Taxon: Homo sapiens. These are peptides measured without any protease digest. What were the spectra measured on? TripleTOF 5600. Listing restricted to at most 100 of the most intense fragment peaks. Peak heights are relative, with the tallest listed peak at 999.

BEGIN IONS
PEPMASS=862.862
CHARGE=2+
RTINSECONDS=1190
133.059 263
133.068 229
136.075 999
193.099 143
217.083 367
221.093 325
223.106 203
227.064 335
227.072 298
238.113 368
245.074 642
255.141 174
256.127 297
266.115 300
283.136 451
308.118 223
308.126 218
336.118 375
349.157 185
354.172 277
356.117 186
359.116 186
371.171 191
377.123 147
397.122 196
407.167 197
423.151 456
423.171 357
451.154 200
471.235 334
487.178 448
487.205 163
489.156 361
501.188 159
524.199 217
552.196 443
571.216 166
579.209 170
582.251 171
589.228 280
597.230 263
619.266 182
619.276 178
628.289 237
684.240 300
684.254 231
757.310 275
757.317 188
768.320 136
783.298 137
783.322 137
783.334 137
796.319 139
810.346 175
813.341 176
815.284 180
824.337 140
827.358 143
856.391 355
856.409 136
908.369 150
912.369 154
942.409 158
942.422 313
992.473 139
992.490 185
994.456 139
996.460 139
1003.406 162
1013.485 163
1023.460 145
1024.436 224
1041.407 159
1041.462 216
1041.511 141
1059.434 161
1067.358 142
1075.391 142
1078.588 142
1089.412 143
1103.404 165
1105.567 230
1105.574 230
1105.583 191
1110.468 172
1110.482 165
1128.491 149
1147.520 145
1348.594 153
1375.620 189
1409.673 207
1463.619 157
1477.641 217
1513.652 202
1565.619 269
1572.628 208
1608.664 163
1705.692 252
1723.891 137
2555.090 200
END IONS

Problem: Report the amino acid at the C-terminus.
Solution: Asparagine, symbol N.

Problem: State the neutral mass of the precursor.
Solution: Result 1723.709 Da; calc: (m/z − 1.00728) × 2.

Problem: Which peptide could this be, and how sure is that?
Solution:
1) ANPASGWEEVSGYDEN 0.99

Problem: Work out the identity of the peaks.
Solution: 133.059 is y1; 377.123 is y3; 597.230 is y5; 684.254 is y6; 783.322 is y7; 912.369 is y8; 1041.407 is y9; 283.136 is b3; 354.172 is b4; 813.341 is b8; 942.409 is b9; 1041.462 is b10; 1128.491 is b11; 1348.594 is b13; 1463.619 is b14; 245.074 is y2-NH3; 359.116 is y3-H2O; 579.209 is y5-H2O; 266.115 is b3-NH3; 796.319 is b8-NH3; 1023.460 is b10-H2O; 1024.436 is b10-NH3; 1110.482 is b11-H2O; 255.141 is a3; 1013.485 is a10; 256.127 is PAS internal; 308.126 is SGY internal; 336.118 is GYD internal; 423.151 is SGYD internal; 136.075 is imm Y

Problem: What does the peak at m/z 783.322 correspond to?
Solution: Identity of m/z 783.322: y7 - the last 7 residues (VSGYDEN), charge 1+.

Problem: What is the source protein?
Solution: Ephrin type-B receptor 1 (EPHB1, P54762), residues 36 to 51.